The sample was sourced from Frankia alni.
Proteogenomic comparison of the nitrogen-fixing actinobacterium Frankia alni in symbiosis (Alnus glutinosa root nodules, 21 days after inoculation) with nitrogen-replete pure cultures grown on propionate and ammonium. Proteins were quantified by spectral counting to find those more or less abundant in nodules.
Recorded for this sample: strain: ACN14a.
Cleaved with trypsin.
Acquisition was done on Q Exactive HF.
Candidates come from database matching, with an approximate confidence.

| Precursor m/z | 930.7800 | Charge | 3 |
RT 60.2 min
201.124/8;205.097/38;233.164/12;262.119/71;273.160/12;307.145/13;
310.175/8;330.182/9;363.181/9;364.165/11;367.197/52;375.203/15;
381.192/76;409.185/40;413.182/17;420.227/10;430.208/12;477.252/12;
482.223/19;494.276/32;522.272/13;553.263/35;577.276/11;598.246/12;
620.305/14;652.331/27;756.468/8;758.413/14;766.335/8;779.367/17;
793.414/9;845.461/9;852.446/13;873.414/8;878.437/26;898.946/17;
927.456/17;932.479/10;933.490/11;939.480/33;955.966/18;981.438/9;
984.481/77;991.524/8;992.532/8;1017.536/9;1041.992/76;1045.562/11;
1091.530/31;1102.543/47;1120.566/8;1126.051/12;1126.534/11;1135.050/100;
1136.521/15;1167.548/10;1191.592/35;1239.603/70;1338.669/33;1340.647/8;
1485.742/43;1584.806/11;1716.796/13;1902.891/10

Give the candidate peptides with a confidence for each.
* GFGFISVDGGGPDVFVHYSSIVADGYK	very likely

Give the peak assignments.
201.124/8 int IS;205.097/38 b2;233.164/12 unassigned;262.119/71 b3;273.160/12 unassigned;307.145/13 unassigned;
310.175/8 y2;330.182/9 unassigned;363.181/9 unassigned;364.165/11 unassigned;367.197/52 y3;375.203/15 unassigned;
381.192/76 a4;409.185/40 b4;413.182/17 unassigned;420.227/10 unassigned;430.208/12 unassigned;477.252/12 unassigned;
482.223/19 y4;494.276/32 a5;522.272/13 b5;553.263/35 y5;577.276/11 unassigned;598.246/12 unassigned;
620.305/14 y11++;652.331/27 y6;756.468/8 unassigned;758.413/14 unassigned;766.335/8 unassigned;779.367/17 unassigned;
793.414/9 unassigned;845.461/9 unassigned;852.446/13 y8;873.414/8 unassigned;878.437/26 unassigned;898.946/17 y16++;
927.456/17 y17++;932.479/10 unassigned;933.490/11 unassigned;939.480/33 y9;955.966/18 y18++;981.438/9 unassigned;
984.481/77 y19++;991.524/8 unassigned;992.532/8 unassigned;1017.536/9 unassigned;1041.992/76 y20++;1045.562/11 unassigned;
1091.530/31 unassigned;1102.543/47 y10;1120.566/8 unassigned;1126.051/12 unassigned;1126.534/11 y22-NH3++;1135.050/100 y22++;
1136.521/15 unassigned;1167.548/10 unassigned;1191.592/35 y23++;1239.603/70 y11;1338.669/33 y12;1340.647/8 unassigned;
1485.742/43 y13;1584.806/11 y14;1716.796/13 unassigned;1902.891/10 unassigned

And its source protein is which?
Major cold shock protein, ssDNA-binding property (cspA, Q0RAX7), residues 14 to 40.

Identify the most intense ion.
The ion at m/z 1135.050 is y22++, corresponding to the last 22 residues (SVDGGGPDVFVHYSSIVADGYK), charge 2+.

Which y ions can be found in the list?
y2, y3, y4, y5, y6, y8, y9, y10, y11, y12, y13, y14, y16, y17, y18, y19, y20, y22 and y23.

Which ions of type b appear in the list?
b2, b3, b4 and b5.